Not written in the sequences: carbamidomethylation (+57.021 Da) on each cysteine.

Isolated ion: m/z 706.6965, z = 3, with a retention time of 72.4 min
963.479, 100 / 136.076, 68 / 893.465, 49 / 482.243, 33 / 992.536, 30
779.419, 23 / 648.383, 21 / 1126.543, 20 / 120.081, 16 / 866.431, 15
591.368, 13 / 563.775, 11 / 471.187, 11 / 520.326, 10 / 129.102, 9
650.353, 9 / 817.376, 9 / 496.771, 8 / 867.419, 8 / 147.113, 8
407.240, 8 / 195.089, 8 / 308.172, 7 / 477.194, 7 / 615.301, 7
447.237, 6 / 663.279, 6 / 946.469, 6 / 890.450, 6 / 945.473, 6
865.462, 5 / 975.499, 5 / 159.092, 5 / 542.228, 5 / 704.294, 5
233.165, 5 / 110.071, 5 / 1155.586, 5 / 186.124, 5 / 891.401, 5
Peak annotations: 147.113 is y1+, 650.353 is y5+, 866.431 is y7+, 963.479 is y8+, 482.243 is y8++, 1126.543 is y9+, 563.775 is y9++, 195.089 is b2+, 308.172 is b3+, 407.240 is b4+, 520.326 is b5+, 591.368 is b6+, 648.383 is b7+, 779.419 is b8+, 893.465 is b9+, 447.237 is b9++, 992.536 is b10+, 496.771 is b10++, 129.102 is y1-H2O+, 945.473 is y8-H2O+, 975.499 is b10-NH3+, 704.294 is internal PSEFEN, 110.071 is immonium H, 120.081 is immonium F, 136.076 is immonium Y, 946.469 is y8-H2O+ isotope
Interpretation: GHIVLAGMNVYPSEFENIK
Confidence: high, 99%
Mods: none
Calculated monoisotopic mass: 2117.0616 Da
Precursor mass error: +2.9 ppm
Explained intensity: 85%
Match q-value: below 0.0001
Protein: Protein disulfide-isomerase A5 (Pdia5, Q921X9)
Residues: 199-217

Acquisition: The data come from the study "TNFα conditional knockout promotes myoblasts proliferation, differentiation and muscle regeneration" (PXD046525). Sample source (organism): Mus musculus. Recorded for this sample: material: primary myoblasts; genotype: floxed control (Tnf flox); time: 2 days differentiation; extract: cytoplasmic protein fraction. Proteins were proteolysed with trypsin. The measurements used Orbitrap Exploris 480 as the mass spectrometer and HCD for fragmentation.